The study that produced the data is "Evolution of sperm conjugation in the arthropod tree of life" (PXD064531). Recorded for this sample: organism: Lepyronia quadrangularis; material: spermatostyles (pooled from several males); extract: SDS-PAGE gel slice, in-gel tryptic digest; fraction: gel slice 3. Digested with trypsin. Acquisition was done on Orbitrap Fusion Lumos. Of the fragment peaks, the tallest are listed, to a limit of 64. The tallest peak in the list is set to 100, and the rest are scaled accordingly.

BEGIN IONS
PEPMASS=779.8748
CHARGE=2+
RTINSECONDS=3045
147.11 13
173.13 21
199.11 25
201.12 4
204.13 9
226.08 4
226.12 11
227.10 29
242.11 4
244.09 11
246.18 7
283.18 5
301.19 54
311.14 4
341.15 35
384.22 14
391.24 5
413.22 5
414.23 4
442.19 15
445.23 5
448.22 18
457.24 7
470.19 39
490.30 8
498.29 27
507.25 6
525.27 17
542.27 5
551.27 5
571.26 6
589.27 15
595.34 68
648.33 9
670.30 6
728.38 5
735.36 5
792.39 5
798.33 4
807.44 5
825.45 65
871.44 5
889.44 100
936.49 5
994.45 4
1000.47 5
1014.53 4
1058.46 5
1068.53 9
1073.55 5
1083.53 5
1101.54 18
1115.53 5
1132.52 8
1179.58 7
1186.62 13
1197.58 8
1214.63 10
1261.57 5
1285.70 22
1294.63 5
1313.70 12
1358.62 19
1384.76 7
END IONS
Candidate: SLPENEPGSSIM[+15.9949]PGK (confidence 0.99)
Modifications: oxidation on M12
Elemental formula: C65H107N17O25S
Error: +0.4 ppm
Intensity explained: 55%
Protein: fumarate hydratase (g.2421, A0A1B6G2S9)
Observed mass: 1557.735 Da
Termini: one end was not made by the enzyme
Annotated peaks: 889.44 (y9), 825.45 (y9-64), 301.19 (y3), 470.19 (internal PENE), 341.15 (internal PEN), 173.13 (a2), 1358.62 (y13), 448.22 (y4), 589.27 (internal PGSSIM[+15.9949]), 384.22 (y4-64), 147.11 (y1), 204.13 (y2), 1068.53 (y11-64), 648.33 (y6), 1132.52 (y11), 1197.58 (y12-64), 670.30 (b6), 283.18 (y3-18), 1261.57 (y12), 792.39 (y8), 1000.47 (y10-18), 735.36 (y7), 1294.63 (y13-64), 445.23 (y9^2+), 871.44 (y9-18), 201.12 (b2), 242.11 (internal PGS)